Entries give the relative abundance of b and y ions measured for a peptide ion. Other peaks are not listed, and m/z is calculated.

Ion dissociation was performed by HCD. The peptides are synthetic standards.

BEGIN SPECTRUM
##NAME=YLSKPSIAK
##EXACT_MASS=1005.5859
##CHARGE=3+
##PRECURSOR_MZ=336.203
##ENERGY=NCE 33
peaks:
[147.113, 25] "y1";
[218.150, 40] "y2";
[258.163, 8] "y5 2+";
[277.155, 2] "b2";
[322.211, 4] "y6 2+";
[331.234, 17] "y3";
[364.187, 1] "b3";
[365.727, 5] "y7 2+";
[418.266, 20] "y4";
[422.269, 2] "y8 2+";
[515.319, 100] "y5";
[643.414, 7] "y6";
[676.366, 1] "b6";
[730.446, 13] "y7"
END SPECTRUM

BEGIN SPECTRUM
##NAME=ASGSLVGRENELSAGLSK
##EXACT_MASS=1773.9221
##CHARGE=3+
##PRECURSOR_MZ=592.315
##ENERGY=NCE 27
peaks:
[147.113, 20] "y1";
[159.076, 27] "b2";
[234.145, 9] "y2";
[303.130, 6] "b4";
[364.706, 8] "b8 2+";
[416.214, 8] "b5";
[562.320, 21] "y6";
[630.831, 85] "y12 2+";
[680.365, 100] "y13 2+";
[728.405, 29] "b8";
[736.907, 48] "y14 2+";
[780.423, 29] "y15 2+";
[808.934, 90] "y16 2+";
[852.450, 30] "y17 2+";
[857.448, 10] "b9"
END SPECTRUM

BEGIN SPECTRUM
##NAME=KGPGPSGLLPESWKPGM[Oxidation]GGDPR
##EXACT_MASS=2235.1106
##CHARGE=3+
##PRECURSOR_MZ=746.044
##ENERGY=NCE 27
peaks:
[175.119, 4] "y1";
[272.172, 100] "y2";
[401.679, 1] "y8 2+";
[602.282, 1] "y11 2+";
[694.388, 2] "b8";
[715.330, 2] "y13 2+";
[766.417, 1] "b15 2+";
[802.351, 14] "y8";
[807.472, 10] "b9";
[925.467, 1] "b19 2+";
[930.446, 1] "y9";
[977.478, 1] "y19 2+";
[982.980, 83] "b20 2+";
[1026.004, 1] "y20 2+";
[1031.507, 1] "b21 2+";
[1033.568, 4] "b11";
[1054.515, 1] "y21 2+";
[1120.600, 6] "b12";
[1306.679, 8] "b13";
[1434.774, 7] "b14"
END SPECTRUM

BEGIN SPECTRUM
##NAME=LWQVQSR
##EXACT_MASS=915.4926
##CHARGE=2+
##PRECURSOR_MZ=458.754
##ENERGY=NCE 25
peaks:
[175.119, 1] "y1";
[262.151, 4] "y2";
[300.171, 33] "b2";
[309.172, 2] "y5 2+";
[390.210, 10] "y3";
[402.212, 12] "y6 2+";
[428.229, 7] "b3";
[489.278, 29] "y4";
[527.298, 1] "b4";
[617.337, 100] "y5";
[655.356, 1] "b5";
[803.416, 11] "y6"
END SPECTRUM

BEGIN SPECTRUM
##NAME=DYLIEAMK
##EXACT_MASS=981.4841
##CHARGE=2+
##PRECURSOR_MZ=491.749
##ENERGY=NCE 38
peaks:
[147.113, 64] "y1";
[278.153, 76] "y2";
[279.098, 87] "b2";
[349.190, 86] "y3";
[478.233, 72] "y4";
[591.317, 89] "y5";
[704.401, 100] "y6";
[867.464, 5] "y7"
END SPECTRUM

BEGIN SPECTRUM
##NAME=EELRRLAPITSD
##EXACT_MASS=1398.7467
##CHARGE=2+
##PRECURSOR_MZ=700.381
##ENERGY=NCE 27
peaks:
[134.045, 1] "y1";
[221.077, 8] "y2";
[259.092, 2] "b2";
[322.124, 9] "y3";
[434.754, 6] "b7 2+";
[514.796, 2] "y9 2+";
[528.278, 4] "b4";
[532.261, 20] "y5";
[539.822, 7] "b9 2+";
[571.338, 100] "y10 2+";
[590.346, 8] "b10 2+";
[603.298, 5] "y6";
[633.862, 33] "b11 2+";
[635.859, 30] "y11 2+";
[684.379, 4] "b5";
[797.463, 2] "b6";
[868.500, 7] "b7";
[872.484, 4] "y8"
END SPECTRUM